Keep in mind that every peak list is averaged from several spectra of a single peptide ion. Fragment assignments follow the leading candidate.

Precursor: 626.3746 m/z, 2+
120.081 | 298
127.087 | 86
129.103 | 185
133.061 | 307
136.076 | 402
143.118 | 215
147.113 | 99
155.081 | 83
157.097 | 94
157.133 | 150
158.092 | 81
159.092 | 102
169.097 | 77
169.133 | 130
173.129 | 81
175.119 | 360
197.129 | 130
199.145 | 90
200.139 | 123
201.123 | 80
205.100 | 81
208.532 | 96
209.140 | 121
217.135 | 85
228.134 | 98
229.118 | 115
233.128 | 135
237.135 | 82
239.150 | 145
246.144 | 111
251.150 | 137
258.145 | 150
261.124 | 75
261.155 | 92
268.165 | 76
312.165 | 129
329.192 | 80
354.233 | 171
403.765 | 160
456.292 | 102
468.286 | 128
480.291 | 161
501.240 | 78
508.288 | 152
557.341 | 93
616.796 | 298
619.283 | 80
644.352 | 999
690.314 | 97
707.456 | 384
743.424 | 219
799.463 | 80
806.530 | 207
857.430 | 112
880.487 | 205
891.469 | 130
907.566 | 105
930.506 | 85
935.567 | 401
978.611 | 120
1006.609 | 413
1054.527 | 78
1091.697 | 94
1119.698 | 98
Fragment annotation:
y1 +N	133.061
y2 +L	246.144
b7	707.456
b7++	354.233
b8 +V	806.530
b8++	403.765
b9 +E	935.567
b9++	468.286
b10 +A	1006.609
b11 +L	1119.698
y2-H2O	228.134
y2-NH3	229.118
b2-NH3	239.150
a9	907.566
a10	978.611
a11	1091.697
PGI internal	268.165
Candidates: {"VRPGILAVEALN": "strong, 90%"}
Mods: none
Theoretical neutral mass: 1250.7347 Da
Intensity explained: 31%
Backbone bonds with an ion: 5 of 11
Protein match: Arabinose 5-phosphate isomerase KdsD (kdsD, P45395)
Taxon: Escherichia coli
Order not shown by the fragments: V1-A7

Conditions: The sample originates from Escherichia coli. Fragmentation technique: HCD.